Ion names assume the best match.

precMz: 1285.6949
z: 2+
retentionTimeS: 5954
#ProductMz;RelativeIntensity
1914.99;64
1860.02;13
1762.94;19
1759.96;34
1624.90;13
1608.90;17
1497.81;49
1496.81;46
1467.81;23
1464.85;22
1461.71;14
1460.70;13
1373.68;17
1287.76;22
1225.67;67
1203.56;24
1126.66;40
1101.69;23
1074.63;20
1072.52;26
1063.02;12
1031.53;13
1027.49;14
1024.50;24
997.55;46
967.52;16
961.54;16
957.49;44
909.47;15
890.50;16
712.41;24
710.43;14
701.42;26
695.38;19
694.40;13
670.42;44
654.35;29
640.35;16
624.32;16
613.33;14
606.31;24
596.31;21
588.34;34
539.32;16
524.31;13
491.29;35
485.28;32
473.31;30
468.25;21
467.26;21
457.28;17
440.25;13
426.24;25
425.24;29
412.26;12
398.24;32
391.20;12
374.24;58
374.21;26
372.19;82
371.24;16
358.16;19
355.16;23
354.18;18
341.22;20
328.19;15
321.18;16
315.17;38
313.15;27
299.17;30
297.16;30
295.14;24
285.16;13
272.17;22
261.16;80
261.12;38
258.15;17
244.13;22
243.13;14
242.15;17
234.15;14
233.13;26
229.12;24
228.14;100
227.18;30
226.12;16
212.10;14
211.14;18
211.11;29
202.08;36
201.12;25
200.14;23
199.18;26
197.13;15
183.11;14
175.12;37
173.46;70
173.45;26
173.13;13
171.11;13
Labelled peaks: y2 +NK (261.16); y3 +I (374.24); y4 +V (473.31); y5 +D (588.34); y6 +I (701.42); y10 (1126.66); y14 (1496.81); y15 +K (1624.90); b2 +NS (202.08); b3 +I (315.17); b4 +G (372.19); b5 +I (485.28); b6 +Q (613.33); b7 +V (712.41); y2-NH3 (244.13); b3-H2O (297.16); b4-H2O (354.18); b4-NH3 (355.16); b5-H2O (467.26); b5-NH3 (468.25); b6-NH3 (596.31); b7-H2O (694.40); b7-NH3 (695.38); a5 (457.28); SIG internal (258.15); PNT-H2O internal (295.14); GIQ internal (299.17); PNT internal (313.15); IDV internal (328.19); IQV internal (341.22); QVY internal (391.20); GIQV internal (398.24); IGIQ internal (412.26); PNTI internal (426.24); PNTII internal (539.32); PNTIID internal (654.35); y14+i (1497.81)
Assignment: NSIGIQVYAKPDSAPNTIIDVINK - 99%
Precursor mass error: +0.0 ppm | Explained intensity: 41% | Cleavages seen: 14 of 23 | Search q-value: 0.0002 | Protein match: Autotransporter beta-domain protein (HMPREF0397_1283, D5RDJ8) | Residues whose order the peaks leave open: N1-S2, Y8-A9, P11-A14, P15-I18, N23-K24

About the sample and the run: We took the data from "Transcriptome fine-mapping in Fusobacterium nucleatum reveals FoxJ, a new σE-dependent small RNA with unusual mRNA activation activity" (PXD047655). The sample was sourced from Fusobacterium nucleatum subsp. nucleatum ATCC 23726. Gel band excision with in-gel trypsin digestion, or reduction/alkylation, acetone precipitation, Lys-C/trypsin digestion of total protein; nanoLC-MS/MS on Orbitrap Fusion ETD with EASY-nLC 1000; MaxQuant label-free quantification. Experimental condition: strain: ATCC 23726; material: cells; genome: NZ_CP028109.1. Proteins were subjected to digestion with trypsin. Recorded with HCD fragmentation (instrument: Orbitrap Fusion).